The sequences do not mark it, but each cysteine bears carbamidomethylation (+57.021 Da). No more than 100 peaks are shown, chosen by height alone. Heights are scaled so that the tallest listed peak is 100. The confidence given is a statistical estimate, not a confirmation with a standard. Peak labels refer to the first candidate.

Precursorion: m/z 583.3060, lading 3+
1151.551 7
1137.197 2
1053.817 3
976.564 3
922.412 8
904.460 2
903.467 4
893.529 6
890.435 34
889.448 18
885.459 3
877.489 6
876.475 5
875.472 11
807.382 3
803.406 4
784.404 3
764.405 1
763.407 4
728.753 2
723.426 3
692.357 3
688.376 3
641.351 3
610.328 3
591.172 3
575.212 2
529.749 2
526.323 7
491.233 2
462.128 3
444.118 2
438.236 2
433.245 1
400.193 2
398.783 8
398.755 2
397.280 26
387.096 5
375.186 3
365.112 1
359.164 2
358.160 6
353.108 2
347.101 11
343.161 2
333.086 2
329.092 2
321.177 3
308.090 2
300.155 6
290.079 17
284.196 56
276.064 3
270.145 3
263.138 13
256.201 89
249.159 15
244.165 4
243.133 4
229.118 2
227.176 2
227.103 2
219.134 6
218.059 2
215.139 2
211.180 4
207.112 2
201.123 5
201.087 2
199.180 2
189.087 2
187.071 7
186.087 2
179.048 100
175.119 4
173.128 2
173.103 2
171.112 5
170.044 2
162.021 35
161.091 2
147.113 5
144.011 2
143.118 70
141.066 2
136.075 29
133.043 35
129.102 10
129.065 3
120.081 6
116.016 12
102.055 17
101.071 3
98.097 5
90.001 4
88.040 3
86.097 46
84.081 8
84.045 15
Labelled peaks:
84.045 imm(E-H2O)
84.081 imm(K-NH3)
86.097 imm(L/I)
88.040 imm(D)
102.055 imm(E)
133.043 imm(C(cam))
143.118 a2
171.112 b2
175.119 y1
300.155 b3
692.357 y5
807.382 y6
922.412 y7
1151.551 y9
Leading candidate: VAEVVVTKDDCLLMR (99%)
Modifications: only the fixed ones
Bonds covered: 7 of 14
Order not fixed by the main ion series: V1-A2, T7-K8, C11-M14

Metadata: organism=Schistosoma mansoni. Conditions of this sample: material: esophageal fragment of adult worm; time: adult, 45 days after mouse infection. The sample was digested using trypsin. Which instrument? Q Exactive HF.